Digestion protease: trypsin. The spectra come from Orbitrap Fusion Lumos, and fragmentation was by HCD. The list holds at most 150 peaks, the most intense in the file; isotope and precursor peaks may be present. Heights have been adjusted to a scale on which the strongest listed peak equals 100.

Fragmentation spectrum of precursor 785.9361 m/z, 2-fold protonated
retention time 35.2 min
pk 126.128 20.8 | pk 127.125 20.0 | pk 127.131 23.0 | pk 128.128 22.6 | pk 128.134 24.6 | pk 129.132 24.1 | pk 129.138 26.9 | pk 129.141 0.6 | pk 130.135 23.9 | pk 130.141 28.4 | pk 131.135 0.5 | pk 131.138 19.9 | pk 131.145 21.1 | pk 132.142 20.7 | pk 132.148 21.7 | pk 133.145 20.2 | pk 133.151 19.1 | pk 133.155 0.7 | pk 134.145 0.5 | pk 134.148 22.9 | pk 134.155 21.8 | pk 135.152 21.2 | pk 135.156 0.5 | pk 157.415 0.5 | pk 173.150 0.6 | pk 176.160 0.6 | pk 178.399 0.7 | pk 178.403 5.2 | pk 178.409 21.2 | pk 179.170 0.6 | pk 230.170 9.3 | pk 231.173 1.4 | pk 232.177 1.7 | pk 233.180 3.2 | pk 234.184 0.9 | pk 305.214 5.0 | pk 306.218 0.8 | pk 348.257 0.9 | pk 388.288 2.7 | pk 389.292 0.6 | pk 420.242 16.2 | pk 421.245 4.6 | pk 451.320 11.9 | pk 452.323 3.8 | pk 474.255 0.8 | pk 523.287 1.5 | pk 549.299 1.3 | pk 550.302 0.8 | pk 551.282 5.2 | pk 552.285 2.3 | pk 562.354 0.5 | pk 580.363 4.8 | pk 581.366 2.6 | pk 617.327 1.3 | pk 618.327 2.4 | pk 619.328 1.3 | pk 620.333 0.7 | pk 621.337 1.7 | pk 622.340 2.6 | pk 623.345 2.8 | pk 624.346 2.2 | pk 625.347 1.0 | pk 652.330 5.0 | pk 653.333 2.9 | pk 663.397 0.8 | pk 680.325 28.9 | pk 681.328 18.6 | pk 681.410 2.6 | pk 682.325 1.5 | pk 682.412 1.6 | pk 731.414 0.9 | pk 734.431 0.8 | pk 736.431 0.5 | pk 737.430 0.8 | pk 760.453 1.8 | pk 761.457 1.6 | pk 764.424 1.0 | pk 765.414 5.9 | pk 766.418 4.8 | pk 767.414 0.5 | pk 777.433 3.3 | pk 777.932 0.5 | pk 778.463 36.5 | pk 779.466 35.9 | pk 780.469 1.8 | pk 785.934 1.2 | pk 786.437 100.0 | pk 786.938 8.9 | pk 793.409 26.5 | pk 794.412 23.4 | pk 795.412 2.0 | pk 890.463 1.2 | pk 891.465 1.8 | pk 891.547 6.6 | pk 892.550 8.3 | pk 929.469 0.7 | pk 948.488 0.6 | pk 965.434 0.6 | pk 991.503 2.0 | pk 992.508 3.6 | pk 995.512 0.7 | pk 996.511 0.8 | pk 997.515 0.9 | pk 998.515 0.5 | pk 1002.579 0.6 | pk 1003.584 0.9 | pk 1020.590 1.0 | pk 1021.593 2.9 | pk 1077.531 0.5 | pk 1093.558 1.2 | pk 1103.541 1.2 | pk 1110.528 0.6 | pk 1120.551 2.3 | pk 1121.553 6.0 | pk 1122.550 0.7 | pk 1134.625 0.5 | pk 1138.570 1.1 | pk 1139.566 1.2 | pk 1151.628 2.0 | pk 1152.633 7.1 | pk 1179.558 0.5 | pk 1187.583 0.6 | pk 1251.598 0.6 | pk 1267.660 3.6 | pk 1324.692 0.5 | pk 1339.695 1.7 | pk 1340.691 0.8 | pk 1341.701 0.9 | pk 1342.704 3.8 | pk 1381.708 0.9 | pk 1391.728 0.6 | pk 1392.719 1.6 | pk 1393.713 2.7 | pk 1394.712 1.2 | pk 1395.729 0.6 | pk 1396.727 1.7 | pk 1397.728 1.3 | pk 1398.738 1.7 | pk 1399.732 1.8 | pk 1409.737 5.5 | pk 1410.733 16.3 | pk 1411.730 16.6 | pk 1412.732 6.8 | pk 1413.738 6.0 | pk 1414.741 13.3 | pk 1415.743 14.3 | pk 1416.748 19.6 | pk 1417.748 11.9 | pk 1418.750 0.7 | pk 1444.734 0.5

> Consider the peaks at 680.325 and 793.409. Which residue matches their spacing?
With a residue mass of 113.084, leucine or isoleucine (L/I) matches the gap of 113.084.

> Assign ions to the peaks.
451.320: y_1 +K[TMTpro], 580.363: y_2 +E, 681.410: y_3 +T, 778.463: y_4 +P, 891.547: y_5 +L, 1020.590: y_6 +E, 1151.628: y_7 +M, 420.242: b_1 +[TMTpro]-D, 551.282: b_2 +M, 680.325: b_3 +E, 793.409: b_4 +L, 890.463: b_5 +P, 991.503: b_6 +T, 1120.551: b_7 +E, 562.354: y_2-H2O, 663.397: y_3-H2O, 760.453: y_4-H2O, 1002.579: y_6-H2O, 523.287: a_2, 652.330: a_3, 765.414: a_4, 785.934: parent^2, 305.214: tag ion, 126.128: reporter, 127.125: reporter, 127.131: reporter, 128.128: reporter, 128.134: reporter, 129.132: reporter, 129.138: reporter, 129.141: reporter, 130.135: reporter, 130.141: reporter, 131.135: reporter, 131.138: reporter, 131.145: reporter, 132.142: reporter, 132.148: reporter, 133.145: reporter, 133.151: reporter, 133.155: reporter, 134.145: reporter, 134.148: reporter, 134.155: reporter, 135.152: reporter, 135.156: reporter, 306.218: tag ion 13C, 421.245: b_1 13C, 452.323: y_1 13C, 552.285: b_2 13C, 581.366: y_2 13C, 653.333: a_3 13C, 681.328: b_3 13C, 682.325: b_3 13C2, 682.412: y_3 13C, 761.457: y_4-H2O 13C, 766.418: a_4 13C, 779.466: y_4 13C, 780.469: y_4 13C2, 794.412: b_4 13C, 795.412: b_4 13C2

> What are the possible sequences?
1) [TMTpro]-DMELPTEK[TMTpro] (prob. 99%)

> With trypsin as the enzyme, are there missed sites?
No, none.

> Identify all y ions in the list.
y1, y2, y3, y4, y5, y6 and y7.

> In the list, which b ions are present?
b1, b2, b3, b4, b5, b6 and b7.